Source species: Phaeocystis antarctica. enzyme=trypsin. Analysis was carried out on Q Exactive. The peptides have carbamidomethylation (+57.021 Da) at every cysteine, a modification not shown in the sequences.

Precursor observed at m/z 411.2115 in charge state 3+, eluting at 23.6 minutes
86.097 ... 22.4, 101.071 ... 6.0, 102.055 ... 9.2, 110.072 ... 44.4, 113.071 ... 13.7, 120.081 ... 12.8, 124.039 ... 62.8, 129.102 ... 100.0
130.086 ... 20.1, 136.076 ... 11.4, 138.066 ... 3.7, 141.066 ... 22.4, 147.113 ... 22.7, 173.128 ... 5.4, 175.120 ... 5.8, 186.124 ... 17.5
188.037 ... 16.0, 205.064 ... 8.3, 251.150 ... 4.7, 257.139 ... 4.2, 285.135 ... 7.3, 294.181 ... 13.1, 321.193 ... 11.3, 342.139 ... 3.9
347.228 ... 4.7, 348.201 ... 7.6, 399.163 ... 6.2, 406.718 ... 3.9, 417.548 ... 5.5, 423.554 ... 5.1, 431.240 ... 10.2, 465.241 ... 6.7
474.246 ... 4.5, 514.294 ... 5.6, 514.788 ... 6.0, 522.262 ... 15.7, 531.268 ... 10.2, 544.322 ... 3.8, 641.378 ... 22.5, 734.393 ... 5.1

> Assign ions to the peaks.
86.10 (imm L/I) | 110.07 (imm H) | 120.08 (imm F) | 129.10 (y1-H2O) | 130.09 (y1-NH3) | 141.07 (b2-CH4SO) | 147.11 (y1) | 205.06 (b2) | 294.18 (y2) | 321.19 (y5²⁺) | 342.14 (b5-CH4SO) | 348.20 (internal-PLH) | 399.16 (b6-CH4SO) | 431.24 (y3) | 514.29 (y10²⁺) | 544.32 (y4) | 641.38 (y5)

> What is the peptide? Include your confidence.
1) GM(ox)GGSGKPLHFK (0.99)

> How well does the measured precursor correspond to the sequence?
Expected m/z 411.2133; deviation -4.3 ppm.

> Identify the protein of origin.
Peptidyl-prolyl cis-trans isomerase (PANT1444_LOCUS21811, A0A7S0I674), residues 45 to 56.

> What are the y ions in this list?
y1, y2, y3, y4, y5 and y10.